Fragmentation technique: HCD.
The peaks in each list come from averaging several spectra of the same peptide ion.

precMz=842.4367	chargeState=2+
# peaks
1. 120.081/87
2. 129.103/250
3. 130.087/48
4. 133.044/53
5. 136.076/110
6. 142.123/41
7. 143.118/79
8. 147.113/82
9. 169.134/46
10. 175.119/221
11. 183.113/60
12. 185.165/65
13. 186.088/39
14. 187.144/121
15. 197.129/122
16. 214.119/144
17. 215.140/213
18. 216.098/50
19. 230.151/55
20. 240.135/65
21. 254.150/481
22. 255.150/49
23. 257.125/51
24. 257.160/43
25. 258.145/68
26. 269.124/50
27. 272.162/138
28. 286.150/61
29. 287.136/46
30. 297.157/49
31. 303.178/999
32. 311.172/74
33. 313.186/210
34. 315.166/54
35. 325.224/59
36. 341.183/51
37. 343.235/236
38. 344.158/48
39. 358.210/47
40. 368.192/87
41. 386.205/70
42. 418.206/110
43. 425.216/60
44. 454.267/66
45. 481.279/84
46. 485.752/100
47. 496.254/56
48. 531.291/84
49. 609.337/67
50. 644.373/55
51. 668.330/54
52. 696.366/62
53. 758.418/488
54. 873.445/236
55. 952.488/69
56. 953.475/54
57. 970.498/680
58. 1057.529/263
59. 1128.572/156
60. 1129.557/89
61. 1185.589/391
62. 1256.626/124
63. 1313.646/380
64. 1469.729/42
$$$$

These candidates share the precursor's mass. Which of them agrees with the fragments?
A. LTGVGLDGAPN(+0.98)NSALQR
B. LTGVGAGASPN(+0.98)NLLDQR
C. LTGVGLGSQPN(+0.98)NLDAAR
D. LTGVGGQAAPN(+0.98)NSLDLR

Which one? B, LTGVGAGASPN(+0.98)NLLDQR.

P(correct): 0.90
Next best: LTGVGAGASPNN(+0.98)LLDQR - 0.10
Identified fragments under the best match:
* 303.178 = y2+
* 970.498 = y8+
* 758.418 = y6+
* 254.150 = b3-H2O+
* 1185.589 = y11+
* 1313.646 = y13+
* 1057.529 = y9+
* 873.445 = y7+
* 175.119 = y1+
* 215.140 = b2+
* 1128.572 = y10+
* 214.119 = internal-GVG
* 272.162 = b3+
* 1256.626 = y12+
* 197.129 = b2-H2O+
* 187.144 = a2+
* 418.206 = y3+
* 485.752 = y8++
* 1129.557 = y10+ iso1
* 481.279 = b6-H2O+
* 531.291 = y4+
* 952.488 = y8-H2O+
* 258.145 = internal-TGV
* 609.337 = b8-H2O+
* 240.135 = internal-TGV-H2O
* 696.366 = b9-H2O+
* 286.150 = y2-NH3+
* 644.373 = y5+
* 953.475 = y8-NH3+
* 668.330 = internal-PN(+0.98)NLLD
* 315.166 = internal-TGVG
* 257.125 = internal-GAGA
* 216.098 = internal-GAS
* 255.150 = b3-H2O+ iso1
* 287.136 = internal-AGAS
* 1469.729 = y15+
* 186.088 = internal-GAG